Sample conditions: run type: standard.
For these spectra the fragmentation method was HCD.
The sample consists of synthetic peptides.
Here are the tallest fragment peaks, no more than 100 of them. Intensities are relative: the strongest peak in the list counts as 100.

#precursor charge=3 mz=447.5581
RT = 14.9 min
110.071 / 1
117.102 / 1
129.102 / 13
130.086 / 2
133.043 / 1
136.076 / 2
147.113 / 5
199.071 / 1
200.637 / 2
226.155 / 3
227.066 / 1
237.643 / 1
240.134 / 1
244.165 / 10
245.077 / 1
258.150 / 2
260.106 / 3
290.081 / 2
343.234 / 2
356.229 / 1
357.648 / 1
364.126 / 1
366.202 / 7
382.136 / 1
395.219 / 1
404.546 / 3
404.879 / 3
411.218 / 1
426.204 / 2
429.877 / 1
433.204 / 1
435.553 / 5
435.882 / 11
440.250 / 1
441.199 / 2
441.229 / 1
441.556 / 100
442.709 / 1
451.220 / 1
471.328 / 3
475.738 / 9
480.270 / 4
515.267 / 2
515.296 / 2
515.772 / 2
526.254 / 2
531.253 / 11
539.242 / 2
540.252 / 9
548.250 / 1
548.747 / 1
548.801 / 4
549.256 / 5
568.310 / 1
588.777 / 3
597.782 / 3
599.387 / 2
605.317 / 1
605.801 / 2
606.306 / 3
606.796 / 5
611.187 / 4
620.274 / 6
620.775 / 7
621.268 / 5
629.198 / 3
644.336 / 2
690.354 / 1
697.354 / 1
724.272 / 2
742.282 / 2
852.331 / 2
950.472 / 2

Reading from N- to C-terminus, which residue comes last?
That is lysine (K).

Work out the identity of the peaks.
110.071 → imm. H
129.102 → y1-18
130.086 → y1-17
133.043 → imm. C(cam)
147.113 → y1
226.155 → y2-18
227.066 → b2-18
244.165 → y2
245.077 → b2
343.234 → y3
356.229 → internal QKV
364.126 → b3-18
366.202 → y9^3
382.136 → b3
404.546 → y10^3
404.879 → y10^3+i
441.556 → prec-18^3
471.328 → y4
480.270 → y8^2
540.252 → b9-18^2
548.801 → y9^2
549.256 → b9^2
588.777 → b10-18^2
597.782 → b10^2
599.387 → y5
611.187 → b5-18
629.198 → b5
724.272 → b6-18
742.282 → b6
852.331 → b7-18

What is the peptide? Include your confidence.
EDHSC(cam)LQKVPK
Est. probability: 0.99
Alternatives: none found